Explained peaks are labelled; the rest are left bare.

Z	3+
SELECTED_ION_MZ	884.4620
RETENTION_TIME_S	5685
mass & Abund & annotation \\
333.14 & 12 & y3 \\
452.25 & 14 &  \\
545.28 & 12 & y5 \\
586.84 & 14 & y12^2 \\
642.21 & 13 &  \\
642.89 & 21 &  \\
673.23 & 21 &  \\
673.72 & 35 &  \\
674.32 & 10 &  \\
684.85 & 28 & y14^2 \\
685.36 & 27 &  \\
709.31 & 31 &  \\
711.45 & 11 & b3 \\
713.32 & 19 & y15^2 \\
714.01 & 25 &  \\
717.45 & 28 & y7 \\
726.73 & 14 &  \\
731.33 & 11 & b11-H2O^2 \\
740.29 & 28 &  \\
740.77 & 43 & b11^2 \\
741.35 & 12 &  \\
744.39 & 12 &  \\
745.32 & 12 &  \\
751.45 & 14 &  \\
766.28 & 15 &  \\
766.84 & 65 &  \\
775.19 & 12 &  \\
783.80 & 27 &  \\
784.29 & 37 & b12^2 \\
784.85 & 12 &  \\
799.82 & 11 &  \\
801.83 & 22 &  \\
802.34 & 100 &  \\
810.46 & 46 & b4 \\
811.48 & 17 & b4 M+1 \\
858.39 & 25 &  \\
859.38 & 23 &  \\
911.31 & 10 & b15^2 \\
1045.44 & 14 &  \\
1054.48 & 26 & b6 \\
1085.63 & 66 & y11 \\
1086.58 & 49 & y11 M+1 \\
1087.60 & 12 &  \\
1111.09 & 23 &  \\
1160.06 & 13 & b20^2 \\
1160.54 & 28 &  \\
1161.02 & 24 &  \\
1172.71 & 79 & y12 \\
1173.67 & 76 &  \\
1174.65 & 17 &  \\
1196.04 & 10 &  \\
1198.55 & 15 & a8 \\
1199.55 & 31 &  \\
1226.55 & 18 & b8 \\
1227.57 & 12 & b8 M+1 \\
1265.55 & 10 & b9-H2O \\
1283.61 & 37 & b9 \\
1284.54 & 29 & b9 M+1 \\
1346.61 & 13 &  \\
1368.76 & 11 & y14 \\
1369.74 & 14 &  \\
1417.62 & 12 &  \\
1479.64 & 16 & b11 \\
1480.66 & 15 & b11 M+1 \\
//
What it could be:
#1 (+304.21)-C(+57.02)FVVDEN(+0.98)GGPVSPSAITALVASR [85%]
Modified residues: a TMTpro tag on the N-terminus, carbamidomethylation on C1 and deamidation on N7; Formula: C109[13C]7H188N28[15N]2O38S; Theoretical neutral mass: 2650.3597 Da; Mass error: +1.7 ppm; Intensity explained: 44%; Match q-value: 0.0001; Taxon: Streptomyces formicae; Observed mass: 2650.364 Da; Order taken from the database: C1-V3, D5-E6, N7-G8, P10-V11, P13-A15, T17-A18, L19-V20, A21-R23

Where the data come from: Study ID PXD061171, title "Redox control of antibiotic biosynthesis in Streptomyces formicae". The sample derives from Streptomyces formicae. The digestion used trypsin. Fragment spectra were generated by CID and measured on Orbitrap Eclipse. The fragment scans are low resolution (about ±0.5 m/z).